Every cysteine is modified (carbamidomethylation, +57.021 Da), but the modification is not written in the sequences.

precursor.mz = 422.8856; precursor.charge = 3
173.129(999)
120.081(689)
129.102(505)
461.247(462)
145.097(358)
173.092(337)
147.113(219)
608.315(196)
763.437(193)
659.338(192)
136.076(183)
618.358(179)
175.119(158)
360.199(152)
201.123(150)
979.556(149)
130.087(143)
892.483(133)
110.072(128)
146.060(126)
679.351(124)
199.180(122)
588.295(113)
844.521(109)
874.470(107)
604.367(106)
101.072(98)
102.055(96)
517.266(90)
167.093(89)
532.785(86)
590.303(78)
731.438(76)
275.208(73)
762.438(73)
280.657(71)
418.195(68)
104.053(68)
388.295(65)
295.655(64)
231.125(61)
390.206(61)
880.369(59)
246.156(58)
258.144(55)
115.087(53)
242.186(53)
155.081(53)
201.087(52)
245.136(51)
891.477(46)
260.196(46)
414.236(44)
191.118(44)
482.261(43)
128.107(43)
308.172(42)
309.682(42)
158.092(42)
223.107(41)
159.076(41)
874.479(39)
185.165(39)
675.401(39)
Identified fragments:
175.12	y(1) +R
246.16	y(2) +A
360.20	y(3) +N
461.25	y(4) +T
231.13	y(4) 2+
608.32	y(5) +F
679.35	y(6) +A
590.30	y(11) 2+
418.20	b(4)
517.27	b(5) +V
588.30	b(6) +A
659.34	b(7) +A
158.09	y(1)-NH3
295.66	y(5)-H2O 2+
201.09	b(4)-NH3 2+
414.24	KDVA internal
120.08	imm(F)
Best hit: SSKDVAAFTNAR (confident, 99%)
Mods: none
Chemical formula: C53H87N17O19
Mass error: -1.1 ppm
Cleavages seen: 9 of 11
Protein match: Dolichyl-diphosphooligosaccharide--protein glycosyltransferase subunit 1 (NEMVEDRAFT_v1g241029, A7RVR9)
Location: 500-511
Residues the ladder does not order: S2-D4

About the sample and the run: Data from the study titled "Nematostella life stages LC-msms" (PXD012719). The sample was sourced from Nematostella vectensis. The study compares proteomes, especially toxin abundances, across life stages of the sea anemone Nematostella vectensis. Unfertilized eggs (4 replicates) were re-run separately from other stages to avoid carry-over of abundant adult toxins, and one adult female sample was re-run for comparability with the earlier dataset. Protein digestion was performed with trypsin. Spectra were acquired on Q Exactive. The peak lists were processed by MaxQuant, which moves fragments of known charge to their 1+ m/z.